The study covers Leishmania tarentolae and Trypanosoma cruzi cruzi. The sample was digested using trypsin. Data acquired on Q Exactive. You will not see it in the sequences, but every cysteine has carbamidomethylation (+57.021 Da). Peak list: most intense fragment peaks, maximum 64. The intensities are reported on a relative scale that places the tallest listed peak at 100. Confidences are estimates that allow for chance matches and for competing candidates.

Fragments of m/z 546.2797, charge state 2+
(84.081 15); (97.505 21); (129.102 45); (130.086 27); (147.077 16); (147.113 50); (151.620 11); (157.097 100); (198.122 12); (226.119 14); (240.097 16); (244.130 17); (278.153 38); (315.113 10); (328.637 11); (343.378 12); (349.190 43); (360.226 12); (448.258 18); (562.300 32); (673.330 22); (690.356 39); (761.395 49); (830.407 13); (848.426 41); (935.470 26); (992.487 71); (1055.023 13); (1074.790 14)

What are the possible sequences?
VGSSAQNVAMK [very high, 99%]

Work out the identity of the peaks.
147.11: y1, 278.15: y2, 349.19: y3, 448.26: y4, 562.30: y5, 690.36: y6, 761.40: y7, 848.43: y8, 935.47: y9, 992.49: y10, 157.10: b2, 244.13: b3, 130.09: y1-NH3, 673.33: y6-NH3, 226.12: b3-H2O, 129.10: a2, 84.08: immonium K-NH3

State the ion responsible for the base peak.
The peak at m/z 157.097 belongs to b2, i.e. the first 2 residues (VG), charge 1+.

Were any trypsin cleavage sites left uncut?
The peptide contains none.

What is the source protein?
ATPase alpha subunit (LtaPh_0505031, A0A640K8A1, Leishmania tarentolae), residues 401 to 411; the same sequence is also encoded elsewhere (other genes: 8).